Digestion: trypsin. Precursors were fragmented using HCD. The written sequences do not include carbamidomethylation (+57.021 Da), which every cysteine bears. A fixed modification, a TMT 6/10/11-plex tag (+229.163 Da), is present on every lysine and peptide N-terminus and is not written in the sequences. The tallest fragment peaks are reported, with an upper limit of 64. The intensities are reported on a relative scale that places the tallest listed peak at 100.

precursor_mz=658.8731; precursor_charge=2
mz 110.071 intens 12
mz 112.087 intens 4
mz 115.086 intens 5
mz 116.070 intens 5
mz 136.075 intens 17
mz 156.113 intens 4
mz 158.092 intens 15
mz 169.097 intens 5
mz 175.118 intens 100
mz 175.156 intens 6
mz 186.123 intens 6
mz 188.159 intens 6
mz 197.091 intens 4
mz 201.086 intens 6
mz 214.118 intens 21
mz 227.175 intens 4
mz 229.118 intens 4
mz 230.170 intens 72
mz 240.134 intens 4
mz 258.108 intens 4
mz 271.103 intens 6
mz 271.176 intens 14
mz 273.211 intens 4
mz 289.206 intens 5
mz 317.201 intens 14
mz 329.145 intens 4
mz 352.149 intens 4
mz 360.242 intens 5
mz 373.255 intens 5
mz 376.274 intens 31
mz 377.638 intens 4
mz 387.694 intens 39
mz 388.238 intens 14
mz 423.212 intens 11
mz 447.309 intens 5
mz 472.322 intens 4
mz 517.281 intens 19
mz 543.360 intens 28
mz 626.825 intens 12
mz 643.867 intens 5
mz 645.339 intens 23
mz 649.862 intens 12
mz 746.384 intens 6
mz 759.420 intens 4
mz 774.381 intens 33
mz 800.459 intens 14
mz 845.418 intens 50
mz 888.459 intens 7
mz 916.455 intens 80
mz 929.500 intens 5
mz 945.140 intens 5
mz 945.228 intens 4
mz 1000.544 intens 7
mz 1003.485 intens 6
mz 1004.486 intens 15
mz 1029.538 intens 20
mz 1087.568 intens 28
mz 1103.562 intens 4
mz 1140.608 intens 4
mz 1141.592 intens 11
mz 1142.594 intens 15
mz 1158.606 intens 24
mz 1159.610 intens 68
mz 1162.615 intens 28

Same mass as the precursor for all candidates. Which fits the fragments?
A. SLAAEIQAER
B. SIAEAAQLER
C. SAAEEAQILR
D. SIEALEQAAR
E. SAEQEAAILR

SAEQEAAILR, option E. Matching b and y ions: 3 for A, 3 for B, 7 for C, 3 for D and 14 for E.

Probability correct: 0.99
Fragment ions: y1 175.12, y4 472.32, y5 543.36, y7 800.46, y8 929.50, y9 1000.54, b1 317.20, b2 388.24, b3 517.28, b4 645.34, b5 774.38, b6 845.42, b7 916.46, b8 1029.54, y1-NH3 158.09, y2-NH3 271.18, a1 289.21, a2 360.24, a5 746.38, a7 888.46, prec-H2O^2 649.86, AE internal 201.09, IL internal 227.18, EQ internal 258.11, AEQ internal 329.15, imm. R-NH3 112.09, cleaved tag 230.17